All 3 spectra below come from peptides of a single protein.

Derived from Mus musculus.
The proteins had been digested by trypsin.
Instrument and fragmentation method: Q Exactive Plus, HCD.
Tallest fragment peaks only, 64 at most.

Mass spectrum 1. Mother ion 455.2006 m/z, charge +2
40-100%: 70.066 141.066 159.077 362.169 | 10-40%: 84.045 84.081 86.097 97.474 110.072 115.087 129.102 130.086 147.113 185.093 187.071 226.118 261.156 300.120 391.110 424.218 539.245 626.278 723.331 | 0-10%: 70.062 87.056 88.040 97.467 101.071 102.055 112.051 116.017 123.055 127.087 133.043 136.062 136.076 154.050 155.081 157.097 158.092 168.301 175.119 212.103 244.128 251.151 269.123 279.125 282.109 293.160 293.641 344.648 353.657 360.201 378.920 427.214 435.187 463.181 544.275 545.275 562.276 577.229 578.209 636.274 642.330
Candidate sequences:
1) ADPSDYNK 0.99
Identified fragments: {"70.066": "imm. P", "362.169": "y6^2", "159.077": "a2", "626.278": "y5", "129.102": "y1-H2O", "84.081": "imm. K-NH3", "187.071": "b2", "147.113": "y1", "300.120": "DPS internal", "723.331": "y6", "261.156": "y2", "539.245": "y4", "424.218": "y3", "185.093": "PS internal", "130.086": "y1-NH3", "157.097": "PS-CO internal", "463.181": "PSDY internal", "136.076": "imm. Y", "88.040": "imm. D", "244.128": "y2-NH3", "282.109": "DPS-H2O internal", "87.056": "imm. N", "577.229": "PSDYN internal", "353.657": "y6-NH3^2"}

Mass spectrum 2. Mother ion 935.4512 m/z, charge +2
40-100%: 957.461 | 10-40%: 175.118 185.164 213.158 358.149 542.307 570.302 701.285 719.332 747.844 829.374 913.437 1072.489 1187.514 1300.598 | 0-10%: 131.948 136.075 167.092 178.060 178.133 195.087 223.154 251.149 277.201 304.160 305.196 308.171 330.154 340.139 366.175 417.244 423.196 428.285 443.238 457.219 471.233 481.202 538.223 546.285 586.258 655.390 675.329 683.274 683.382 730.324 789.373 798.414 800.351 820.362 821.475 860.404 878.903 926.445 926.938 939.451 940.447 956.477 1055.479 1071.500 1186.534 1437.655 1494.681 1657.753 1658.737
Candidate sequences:
1) IVYGHLDDPANQ(deam)EIER 0.95
Identified fragments: {"957.461": "y8", "1187.514": "y10", "1300.598": "y11", "829.374": "y14^2", "1072.489": "y9", "570.302": "b5", "913.437": "b8", "358.149": "YGH internal", "542.307": "a5", "175.118": "y1", "719.332": "y12^2", "185.164": "a2", "213.158": "b2", "747.844": "y13^2", "195.087": "GH internal", "683.382": "b6", "1494.681": "y13", "481.202": "HLDD internal", "251.149": "HL internal", "471.233": "YGHL internal", "546.285": "y4", "136.075": "imm. Y", "1437.655": "y12", "798.414": "b7", "655.390": "a6", "417.244": "y3", "1657.753": "y14", "926.938": "precursor-NH3^2", "789.373": "y6", "308.171": "GHL internal", "878.903": "y15^2", "223.154": "HL-CO internal", "167.092": "GH-CO internal", "423.196": "GHLD internal", "820.362": "y14-H2O^2", "940.447": "y8-NH3", "675.329": "y5", "860.404": "y7", "457.219": "b8^2", "304.160": "y2", "926.445": "precursor-H2O^2", "366.175": "HLD internal", "939.451": "y8-H2O"}

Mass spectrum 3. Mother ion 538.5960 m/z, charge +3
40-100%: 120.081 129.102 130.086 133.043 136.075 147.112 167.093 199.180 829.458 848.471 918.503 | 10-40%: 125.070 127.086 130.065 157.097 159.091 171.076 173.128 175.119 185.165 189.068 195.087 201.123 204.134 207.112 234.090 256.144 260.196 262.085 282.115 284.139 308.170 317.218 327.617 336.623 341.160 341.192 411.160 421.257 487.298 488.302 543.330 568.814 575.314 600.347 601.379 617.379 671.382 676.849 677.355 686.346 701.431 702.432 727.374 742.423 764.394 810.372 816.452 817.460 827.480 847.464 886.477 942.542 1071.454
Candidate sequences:
1) C(cam)TTDH(cam)ISAAGPWLK 0.90
Identified fragments: {"129.102": "y1-H2O", "829.458": "y8", "133.043": "a1", "147.112": "y1", "130.086": "y1-NH3", "600.347": "y5", "234.090": "a2", "260.196": "y2", "336.623": "b5^2", "411.160": "TDH(cam) internal", "327.617": "b5-H2O^2", "671.382": "y6", "159.091": "imm. W", "742.423": "y7", "727.374": "y13^2", "1071.454": "b10", "543.330": "y4", "341.160": "GPW internal", "942.542": "y9", "262.085": "b2", "677.355": "y12^2 iso1", "568.814": "y10^2", "676.849": "y12^2"}

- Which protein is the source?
  Aconitate hydratase, mitochondrial (Aco2, Q99KI0).

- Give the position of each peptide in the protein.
  IVYGHLDDPANQEIER (69-84), CTTDHISAAGPWLK (592-605), ADPSDYNK (710-717).

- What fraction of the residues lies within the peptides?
  Together they cover 38 out of 780 residues (5%).